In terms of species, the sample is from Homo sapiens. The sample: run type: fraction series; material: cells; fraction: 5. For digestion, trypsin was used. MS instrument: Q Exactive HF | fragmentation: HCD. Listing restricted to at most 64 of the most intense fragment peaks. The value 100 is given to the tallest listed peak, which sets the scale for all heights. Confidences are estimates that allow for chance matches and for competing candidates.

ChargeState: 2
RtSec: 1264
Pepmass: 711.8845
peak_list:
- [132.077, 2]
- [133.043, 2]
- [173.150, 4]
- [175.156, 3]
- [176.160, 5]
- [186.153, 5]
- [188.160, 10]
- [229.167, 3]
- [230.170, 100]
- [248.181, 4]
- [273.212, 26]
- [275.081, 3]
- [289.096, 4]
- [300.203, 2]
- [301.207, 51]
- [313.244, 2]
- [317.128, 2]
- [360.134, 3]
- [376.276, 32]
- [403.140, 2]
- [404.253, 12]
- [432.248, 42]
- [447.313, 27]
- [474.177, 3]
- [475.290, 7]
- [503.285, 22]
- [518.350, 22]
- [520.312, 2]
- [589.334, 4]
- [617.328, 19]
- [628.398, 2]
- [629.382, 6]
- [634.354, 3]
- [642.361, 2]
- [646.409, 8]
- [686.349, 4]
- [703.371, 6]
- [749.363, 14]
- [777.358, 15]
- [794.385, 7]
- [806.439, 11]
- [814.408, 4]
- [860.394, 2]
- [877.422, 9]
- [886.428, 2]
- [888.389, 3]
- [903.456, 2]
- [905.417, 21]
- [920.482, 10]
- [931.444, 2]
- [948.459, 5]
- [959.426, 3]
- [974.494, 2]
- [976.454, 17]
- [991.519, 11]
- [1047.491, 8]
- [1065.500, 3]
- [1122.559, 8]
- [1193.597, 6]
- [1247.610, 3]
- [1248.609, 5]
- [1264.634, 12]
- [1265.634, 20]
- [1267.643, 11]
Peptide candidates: {"(+229.16)-AMANC(+57.02)QAAK(+229.16)": 0.99}
Mods: a TMT 6/10/11-plex tag on the N-terminus, carbamidomethylation on C5 and a TMT 6/10/11-plex tag on K9; Elemental formula: C53[13C]8H105N15[15N]2O17S2; Bonds covered: 8 of 8; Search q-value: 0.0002; Source protein: Fructose-bisphosphate aldolase B (ALDOB, P05062); Location: 332-340; Protein's organism: Homo sapiens; Order not shown by the fragments: none
Assigned peaks: {"imm. C(cam)": 133.043, "intact tag": 230.170, "a1+": 273.212, "int(NC(+57.02))": 275.081, "int(C(+57.02)Q)": 289.096, "b1+": 301.207, "int(MAN)": 317.128, "int(C(+57.02)QA)": 360.134, "y1+": 376.276, "int(NC(+57.02)Q)": 403.140, "a2+": 404.253, "b2+": 432.248, "y2+": 447.313, "int(ANC(+57.02)Q)": 474.177, "a3+": 475.290, "b3+": 503.285, "y3+": 518.350, "a4+": 589.334, "b4+": 617.328, "y4-H2O+": 628.398, "y4-NH3+": 629.382, "y4+": 646.409, "parent-NH3++": 703.371, "a5+": 749.363, "b5+": 777.358, "y5+": 806.439, "a6+": 877.422, "b6-NH3+": 888.389, "y6-NH3+": 903.456, "b6+": 905.417, "y6+": 920.482, "a7+": 948.459, "b7-NH3+": 959.426, "y7-NH3+": 974.494, "b7+": 976.454, "y7+": 991.519, "b8+": 1047.491, "y8+": 1122.559}